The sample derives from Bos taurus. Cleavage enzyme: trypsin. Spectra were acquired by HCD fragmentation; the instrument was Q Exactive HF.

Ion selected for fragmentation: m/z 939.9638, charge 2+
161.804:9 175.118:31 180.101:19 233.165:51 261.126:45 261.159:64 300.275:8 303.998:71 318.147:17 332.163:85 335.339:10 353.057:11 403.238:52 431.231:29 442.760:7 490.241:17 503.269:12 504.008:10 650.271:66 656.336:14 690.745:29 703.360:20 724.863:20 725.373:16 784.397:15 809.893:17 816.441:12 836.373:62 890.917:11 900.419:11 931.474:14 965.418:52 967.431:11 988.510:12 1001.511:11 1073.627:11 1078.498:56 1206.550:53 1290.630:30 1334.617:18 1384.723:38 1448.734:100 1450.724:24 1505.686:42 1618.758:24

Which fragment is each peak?
- y1 +R, 175.118
- y3 +WE, 490.241
- y4 +C(cam), 650.271
- y6 +SV, 836.373
- y7 +E, 965.418
- y8 +L, 1078.498
- y9 +Q, 1206.550
- y10 +Q, 1334.617
- y12 +GN, 1505.686
- y13 +L, 1618.758
- y13^2, 809.893
- b2 +IF, 261.159
- b6-NH3, 656.336
- b7-NH3, 784.397
- a2, 233.165

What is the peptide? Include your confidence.
IFLGNQQLESVC(cam)WER
Match confidence: almost certain, 99%
Could also be: none

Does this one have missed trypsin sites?
Missed sites: 0.